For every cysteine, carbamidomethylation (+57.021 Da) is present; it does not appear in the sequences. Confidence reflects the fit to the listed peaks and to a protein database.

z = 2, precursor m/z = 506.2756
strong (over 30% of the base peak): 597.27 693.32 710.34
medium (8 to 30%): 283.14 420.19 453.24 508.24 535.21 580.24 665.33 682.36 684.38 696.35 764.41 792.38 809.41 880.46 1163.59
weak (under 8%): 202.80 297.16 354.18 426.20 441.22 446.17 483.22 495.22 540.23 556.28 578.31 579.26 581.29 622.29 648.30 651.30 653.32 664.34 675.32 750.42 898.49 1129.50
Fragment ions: b3 = 283.14 | b4 = 354.18 | b5 = 483.22 | b6 = 597.27 | b8 = 809.41 | b9 = 880.46 | b6-18 = 579.26 | b6-17 = 580.24 | b7-17 = 693.32 | int(PQA) = 297.16 | int(PQAE) = 426.20
Candidate: GPQAENIVAL 0.98
Molecular formula: C44H74N12O15
Theoretical neutral mass: 1010.5397 Da
Mass error: -3.0 ppm
Cleavages seen: 6 of 9
Stretches of unproven order: G1-Q3, I7-V8

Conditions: The peptides result from digestion with trypsin. Spectra were acquired on timsTOF Pro.